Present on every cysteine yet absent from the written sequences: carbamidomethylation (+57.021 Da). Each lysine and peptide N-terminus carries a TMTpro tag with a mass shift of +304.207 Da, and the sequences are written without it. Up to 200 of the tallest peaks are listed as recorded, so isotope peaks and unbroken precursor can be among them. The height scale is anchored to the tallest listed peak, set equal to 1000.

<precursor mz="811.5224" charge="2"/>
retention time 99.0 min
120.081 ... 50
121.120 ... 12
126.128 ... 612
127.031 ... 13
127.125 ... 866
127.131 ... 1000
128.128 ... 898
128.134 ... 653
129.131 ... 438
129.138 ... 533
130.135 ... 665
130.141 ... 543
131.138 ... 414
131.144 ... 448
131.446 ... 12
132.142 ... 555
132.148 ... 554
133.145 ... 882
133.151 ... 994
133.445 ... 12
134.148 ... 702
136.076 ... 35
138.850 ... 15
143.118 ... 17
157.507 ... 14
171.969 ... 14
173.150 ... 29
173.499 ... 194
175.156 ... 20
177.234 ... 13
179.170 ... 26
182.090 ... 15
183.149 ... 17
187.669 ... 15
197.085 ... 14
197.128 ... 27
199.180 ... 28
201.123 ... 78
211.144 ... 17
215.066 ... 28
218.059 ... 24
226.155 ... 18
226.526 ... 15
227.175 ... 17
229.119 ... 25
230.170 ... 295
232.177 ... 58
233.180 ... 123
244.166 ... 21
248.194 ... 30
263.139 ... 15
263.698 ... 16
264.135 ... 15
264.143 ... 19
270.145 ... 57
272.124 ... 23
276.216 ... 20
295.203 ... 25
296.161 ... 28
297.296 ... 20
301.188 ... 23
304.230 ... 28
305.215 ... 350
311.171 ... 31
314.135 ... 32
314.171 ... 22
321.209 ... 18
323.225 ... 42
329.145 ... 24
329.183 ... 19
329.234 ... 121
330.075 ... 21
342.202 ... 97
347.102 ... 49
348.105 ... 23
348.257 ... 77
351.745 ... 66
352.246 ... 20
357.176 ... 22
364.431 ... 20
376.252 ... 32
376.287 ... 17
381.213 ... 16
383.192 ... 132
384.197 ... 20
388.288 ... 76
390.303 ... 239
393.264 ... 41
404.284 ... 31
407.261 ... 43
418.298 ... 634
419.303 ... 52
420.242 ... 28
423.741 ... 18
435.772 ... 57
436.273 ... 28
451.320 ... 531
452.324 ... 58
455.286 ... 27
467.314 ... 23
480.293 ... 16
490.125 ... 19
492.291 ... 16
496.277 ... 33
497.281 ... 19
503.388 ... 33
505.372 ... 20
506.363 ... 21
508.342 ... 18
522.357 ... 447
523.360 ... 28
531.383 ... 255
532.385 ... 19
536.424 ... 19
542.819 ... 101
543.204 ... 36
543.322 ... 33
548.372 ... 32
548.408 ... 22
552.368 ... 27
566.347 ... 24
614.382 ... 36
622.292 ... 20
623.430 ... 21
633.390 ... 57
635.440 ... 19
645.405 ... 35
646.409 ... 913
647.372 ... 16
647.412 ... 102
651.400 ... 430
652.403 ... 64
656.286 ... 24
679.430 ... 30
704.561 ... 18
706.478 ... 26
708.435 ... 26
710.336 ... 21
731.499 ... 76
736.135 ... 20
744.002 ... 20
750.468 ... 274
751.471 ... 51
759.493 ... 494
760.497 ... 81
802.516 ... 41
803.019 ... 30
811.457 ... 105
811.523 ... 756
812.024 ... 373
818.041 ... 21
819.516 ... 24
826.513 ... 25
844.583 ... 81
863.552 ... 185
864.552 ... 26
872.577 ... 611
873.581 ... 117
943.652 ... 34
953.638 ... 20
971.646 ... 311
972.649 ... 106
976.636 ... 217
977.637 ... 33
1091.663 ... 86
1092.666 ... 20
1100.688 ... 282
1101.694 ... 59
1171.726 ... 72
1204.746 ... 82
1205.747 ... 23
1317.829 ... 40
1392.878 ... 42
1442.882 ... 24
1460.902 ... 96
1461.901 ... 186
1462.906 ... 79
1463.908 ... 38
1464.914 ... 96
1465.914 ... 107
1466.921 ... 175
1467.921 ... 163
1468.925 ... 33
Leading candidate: VIELLAIDK
Certainty: secure
Mods: only the fixed ones
Theoretical neutral mass: 1621.0311 Da
Precursor error: -0.5 ppm
Matched intensity: 67%
Bond coverage: 7 of 8
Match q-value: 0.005
Observed mass: 1621.030 Da
Order not fixed by the main ion series: I2-E3
Identified fragments:
126.13: reporter ion
127.13: reporter ion
127.13: reporter ion
128.13: reporter ion
128.13: reporter ion
129.13: reporter ion
129.14: reporter ion
130.14: reporter ion
130.14: reporter ion
131.14: reporter ion
131.14: reporter ion
132.14: reporter ion
132.15: reporter ion
133.15: reporter ion
133.15: reporter ion
134.15: reporter ion
305.22: cleaved tag
376.29: a1
404.28: b1
451.32: y1
452.32: y1 13C
566.35: y2
646.41: b3
647.41: b3 13C
679.43: y3
731.50: a4
750.47: y4
751.47: y4 13C
759.49: b4
760.50: b4 13C
802.52: parent-H2O²⁺
803.02: parent-H2O²⁺ 13C
811.52: parent²⁺
812.02: parent²⁺ 13C
844.58: a5
863.55: y5
864.55: y5 13C
872.58: b5
873.58: b5 13C
976.64: y6
977.64: y6 13C
1171.73: b8

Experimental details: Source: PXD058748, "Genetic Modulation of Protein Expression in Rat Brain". The sample was obtained from Rattus norvegicus. Conditions of this sample: material: whole brain. Protease: trypsin. The mass spectrometer used was Orbitrap Fusion, with HCD as the fragmentation method.